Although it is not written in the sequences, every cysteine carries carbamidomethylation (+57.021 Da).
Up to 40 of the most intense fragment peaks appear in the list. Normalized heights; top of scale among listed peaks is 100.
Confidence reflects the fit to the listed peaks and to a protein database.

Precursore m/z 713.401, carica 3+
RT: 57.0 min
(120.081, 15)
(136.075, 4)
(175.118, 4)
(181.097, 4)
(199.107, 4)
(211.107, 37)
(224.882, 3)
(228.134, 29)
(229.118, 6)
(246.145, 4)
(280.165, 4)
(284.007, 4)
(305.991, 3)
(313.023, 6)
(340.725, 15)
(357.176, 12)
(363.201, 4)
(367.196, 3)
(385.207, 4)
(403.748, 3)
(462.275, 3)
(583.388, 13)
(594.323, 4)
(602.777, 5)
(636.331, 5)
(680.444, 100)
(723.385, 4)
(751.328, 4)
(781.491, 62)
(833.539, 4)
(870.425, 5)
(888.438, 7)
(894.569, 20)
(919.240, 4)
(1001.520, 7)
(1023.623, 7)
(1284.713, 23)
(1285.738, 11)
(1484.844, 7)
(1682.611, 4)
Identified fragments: immonium F at 120.08; y1+ at 175.12; PT-H2O internal at 181.10; PT internal at 199.11; b2-H2O+ at 211.11; VQ internal at 228.13; b2+ at 229.12; y6++ at 340.73; b3+ at 357.18; PTVS internal at 385.21; y5+ at 583.39; b6-H2O+ at 636.33; y6+ at 680.44; y7+ at 781.49; y8+ at 894.57; y9+ at 1023.62; y14+ at 1484.84
Suggested sequence: (+42.01)-SVQPTVSLGGFEITPPVVLR (confidence 0.99)
Modifications: acetylation on the N-terminus; Elemental formula: C98H160N24O29; Theoretical neutral mass: 2137.1783 Da; Share of listed intensity explained: 74%; Bonds covered: 9 of 19; Protein match: Nucleophosmin (NPM1, P06748); Organism: Homo sapiens; Observed mass: 2137.181 Da; Order not shown by the fragments: S1-V2, P4-V6, S7-F11, P16-L19

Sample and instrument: Sample source (organism): Homo sapiens. Fragmented using HCD.